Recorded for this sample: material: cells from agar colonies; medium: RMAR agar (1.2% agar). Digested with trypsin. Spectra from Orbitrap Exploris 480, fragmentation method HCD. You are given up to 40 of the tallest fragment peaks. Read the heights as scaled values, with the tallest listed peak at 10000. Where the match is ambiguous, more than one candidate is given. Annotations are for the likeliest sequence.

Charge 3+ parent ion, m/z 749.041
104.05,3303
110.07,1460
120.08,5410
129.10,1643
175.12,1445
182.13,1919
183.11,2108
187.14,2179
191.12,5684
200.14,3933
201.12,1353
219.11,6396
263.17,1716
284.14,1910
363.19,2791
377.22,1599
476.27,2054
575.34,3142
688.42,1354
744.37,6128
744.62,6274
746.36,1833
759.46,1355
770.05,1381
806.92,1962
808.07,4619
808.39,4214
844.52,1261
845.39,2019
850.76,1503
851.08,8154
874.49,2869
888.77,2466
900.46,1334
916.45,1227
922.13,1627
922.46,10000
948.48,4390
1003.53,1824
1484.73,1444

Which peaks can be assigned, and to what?
104.05 M immonium
120.08 F immonium
129.10 y1-H2O
191.12 a2
219.11 b2
363.19 y3
476.27 y4
575.34 y5
688.42 y6
746.36 internal PWKGYN
759.46 y7
806.92 y14²⁺
874.49 y8
948.48 y16²⁺
1003.53 y9
1484.73 y13

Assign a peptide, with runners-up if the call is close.
1. AFMPWKGYNFEDAIVISEK | 0.99

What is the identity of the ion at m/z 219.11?
m/z 219.11 is assigned as b2, that is, the first 2 residues (AF), charge 1+.

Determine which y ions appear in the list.
y3, y4, y5, y6, y7, y8, y9, y13, y14 and y16.

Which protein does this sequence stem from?
DNA-directed RNA polymerase subunit beta (rpoB, F0RA30, Cellulophaga lytica), residues 767 to 785.

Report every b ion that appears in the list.
b2.